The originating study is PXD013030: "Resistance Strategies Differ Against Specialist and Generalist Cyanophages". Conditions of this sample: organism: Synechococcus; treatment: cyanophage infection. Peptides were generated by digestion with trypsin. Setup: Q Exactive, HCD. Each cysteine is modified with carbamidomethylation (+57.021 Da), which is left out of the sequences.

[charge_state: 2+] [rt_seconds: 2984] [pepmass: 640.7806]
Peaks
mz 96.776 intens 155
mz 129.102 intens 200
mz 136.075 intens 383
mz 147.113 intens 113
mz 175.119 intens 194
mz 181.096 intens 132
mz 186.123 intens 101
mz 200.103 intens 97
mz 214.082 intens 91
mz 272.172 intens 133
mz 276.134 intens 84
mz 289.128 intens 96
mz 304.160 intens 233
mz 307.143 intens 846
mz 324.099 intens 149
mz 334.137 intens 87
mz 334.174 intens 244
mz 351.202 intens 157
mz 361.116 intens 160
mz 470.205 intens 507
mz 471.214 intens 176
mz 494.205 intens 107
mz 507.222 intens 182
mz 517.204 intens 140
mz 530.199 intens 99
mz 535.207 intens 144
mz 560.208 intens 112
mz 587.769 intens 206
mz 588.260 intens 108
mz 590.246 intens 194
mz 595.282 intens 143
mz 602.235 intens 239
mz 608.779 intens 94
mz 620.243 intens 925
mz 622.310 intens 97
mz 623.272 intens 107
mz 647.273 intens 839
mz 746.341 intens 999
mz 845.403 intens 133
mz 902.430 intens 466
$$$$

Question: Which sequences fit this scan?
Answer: SGSM(+15.99)GVVGGNDER
How sure: 99%
Alternatives: none

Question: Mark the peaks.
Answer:
  175.119 y1
  304.160 y2
  590.246 y5
  647.273 y6
  746.341 y7
  845.403 y8
  902.430 y9
  588.260 y12-H2O++
  214.082 b3-H2O
  361.116 b4-H2O
  517.204 b6-H2O
  608.779 prec-CH4SO++

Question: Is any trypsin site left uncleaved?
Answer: No missed cleavages.

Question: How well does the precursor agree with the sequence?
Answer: Since the calculated m/z is 640.7804, the error works out to +0.3 ppm.

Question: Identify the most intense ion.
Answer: m/z 746.341 corresponds to y7, i.e. the last 7 residues (VGGNDER), charge 1+.